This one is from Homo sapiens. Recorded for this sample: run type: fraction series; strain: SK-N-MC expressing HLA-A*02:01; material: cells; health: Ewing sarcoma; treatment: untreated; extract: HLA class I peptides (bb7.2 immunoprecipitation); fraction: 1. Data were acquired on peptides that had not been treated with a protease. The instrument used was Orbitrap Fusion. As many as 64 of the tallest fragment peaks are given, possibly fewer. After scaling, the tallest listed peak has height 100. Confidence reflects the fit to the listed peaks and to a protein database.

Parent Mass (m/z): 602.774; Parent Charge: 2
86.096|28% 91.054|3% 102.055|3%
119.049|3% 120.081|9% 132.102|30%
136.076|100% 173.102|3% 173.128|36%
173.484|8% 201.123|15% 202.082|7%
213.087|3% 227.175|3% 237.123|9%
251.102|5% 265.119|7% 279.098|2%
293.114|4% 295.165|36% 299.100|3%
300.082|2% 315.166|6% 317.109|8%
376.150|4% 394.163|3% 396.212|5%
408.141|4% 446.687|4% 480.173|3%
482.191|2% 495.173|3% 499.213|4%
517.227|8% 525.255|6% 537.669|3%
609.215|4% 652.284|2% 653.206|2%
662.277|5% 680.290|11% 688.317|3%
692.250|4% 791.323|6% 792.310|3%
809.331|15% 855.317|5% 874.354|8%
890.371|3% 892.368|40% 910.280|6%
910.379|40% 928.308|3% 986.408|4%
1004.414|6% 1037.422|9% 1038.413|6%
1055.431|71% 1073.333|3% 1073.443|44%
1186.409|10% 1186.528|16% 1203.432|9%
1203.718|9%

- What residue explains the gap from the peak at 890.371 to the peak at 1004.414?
  The observed gap, 114.043, agrees with the residue mass of asparagine (N), 114.043.

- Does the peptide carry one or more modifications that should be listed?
  No modifications to list.

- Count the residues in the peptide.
  Peptide length = 10 residues.

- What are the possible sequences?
  SINSDYETYL
ID confidence: firm, 99%
Lower-ranked matches: none

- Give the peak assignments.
  y1+ 132.102, y2+ 295.165, y3+ 396.212, y4+ 525.255, y5+ 688.317, y7+ 890.371, y8+ 1004.414, b2+ 201.123, b3+ 315.166, b5+ 517.227, b6+ 680.290, b7+ 809.331, b8+ 910.379, b9+ 1073.443, y8-H2O+ 986.408, b5-H2O+ 499.213, b6-H2O+ 662.277, b7-H2O+ 791.323, b7-NH3+ 792.310, b8-H2O+ 892.368, b9-H2O+ 1055.431, a2+ 173.128, int. NS 202.082, int. TY-CO 237.123, int. DY-CO 251.102, int. TY 265.119, int. DY 279.098, int. YE 293.114, int. NSD-H2O 299.100, int. NSD 317.109, int. YET-H2O 376.150, int. YET 394.163, int. DYE 408.141, int. NSDY 480.173, int. SDYE 495.173, imm L/I 86.096, imm E 102.055, imm Y 136.076